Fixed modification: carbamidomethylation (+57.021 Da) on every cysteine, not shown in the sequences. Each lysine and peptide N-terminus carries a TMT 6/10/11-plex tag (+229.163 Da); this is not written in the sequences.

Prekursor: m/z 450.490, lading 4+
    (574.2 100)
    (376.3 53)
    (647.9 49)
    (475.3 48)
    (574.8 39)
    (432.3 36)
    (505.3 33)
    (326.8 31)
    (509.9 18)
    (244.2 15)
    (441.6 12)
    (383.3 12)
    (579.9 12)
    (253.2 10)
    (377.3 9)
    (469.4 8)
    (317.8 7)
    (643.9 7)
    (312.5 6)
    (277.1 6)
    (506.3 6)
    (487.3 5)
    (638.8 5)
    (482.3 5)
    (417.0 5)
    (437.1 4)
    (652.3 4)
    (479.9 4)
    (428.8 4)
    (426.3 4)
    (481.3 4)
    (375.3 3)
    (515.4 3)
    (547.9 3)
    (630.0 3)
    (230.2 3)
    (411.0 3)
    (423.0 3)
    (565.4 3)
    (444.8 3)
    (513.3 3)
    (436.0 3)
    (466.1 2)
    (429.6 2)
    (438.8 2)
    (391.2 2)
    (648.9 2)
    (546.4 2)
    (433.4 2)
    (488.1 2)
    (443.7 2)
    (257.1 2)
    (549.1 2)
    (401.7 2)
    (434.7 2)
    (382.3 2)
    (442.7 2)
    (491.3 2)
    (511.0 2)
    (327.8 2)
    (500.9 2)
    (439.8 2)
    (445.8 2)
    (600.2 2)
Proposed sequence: RGETESEEFEK (good, 90%)
Explained intensity: 49%; Bonds covered: 4 of 10; Observed mass: 1797.931 Da; Order not shown by the fragments: R1-E7
Assignments:
    (574.2 100) "b8^2"
    (376.3 53) "y1"
    (647.9 49) "b9^2"
    (475.3 48) "unknown"
    (574.8 39) "unknown"
    (432.3 36) "unknown"
    (505.3 33) "y2"
    (326.8 31) "y3^2"
    (509.9 18) "b7^2"
    (244.2 15) "unknown"
    (441.6 12) "unknown"
    (383.3 12) "unknown"
    (579.9 12) "unknown"
    (253.2 10) "y2^2"
    (377.3 9) "y1 isotope"
    (469.4 8) "unknown"
    (317.8 7) "unknown"
    (643.9 7) "unknown"
    (312.5 6) "unknown"
    (277.1 6) "unknown"
    (506.3 6) "y2 isotope"
    (487.3 5) "unknown"
    (638.8 5) "unknown"
    (482.3 5) "unknown"
    (417.0 5) "unknown"
    (437.1 4) "unknown"
    (652.3 4) "y3"
    (479.9 4) "unknown"
    (428.8 4) "unknown"
    (426.3 4) "unknown"
    (481.3 4) "unknown"
    (375.3 3) "unknown"
    (515.4 3) "unknown"
    (547.9 3) "unknown"
    (630.0 3) "unknown"
    (230.2 3) "unknown"
    (411.0 3) "unknown"
    (423.0 3) "unknown"
    (565.4 3) "unknown"
    (444.8 3) "unknown"
    (513.3 3) "unknown"
    (436.0 3) "unknown"
    (466.1 2) "unknown"
    (429.6 2) "unknown"
    (438.8 2) "unknown"
    (391.2 2) "unknown"
    (648.9 2) "unknown"
    (546.4 2) "unknown"
    (433.4 2) "unknown"
    (488.1 2) "unknown"
    (443.7 2) "unknown"
    (257.1 2) "unknown"
    (549.1 2) "unknown"
    (401.7 2) "unknown"
    (434.7 2) "unknown"
    (382.3 2) "unknown"
    (442.7 2) "unknown"
    (491.3 2) "unknown"
    (511.0 2) "unknown"
    (327.8 2) "unknown"
    (500.9 2) "unknown"
    (439.8 2) "unknown"
    (445.8 2) "unknown"
    (600.2 2) "unknown"

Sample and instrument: Species: Homo sapiens. The sample: material: formalin-fixed paraffin-embedded tumour tissue; clinical group: soft tissue sarcoma; mixed: 10 sarcoma patient samples plus pooled reference; fraction: high-pH fraction 05. Protease for the digest: trypsin. Instrument: Orbitrap Fusion Lumos, CID. Fragment masses are of low resolution, good to about 0.5 m/z.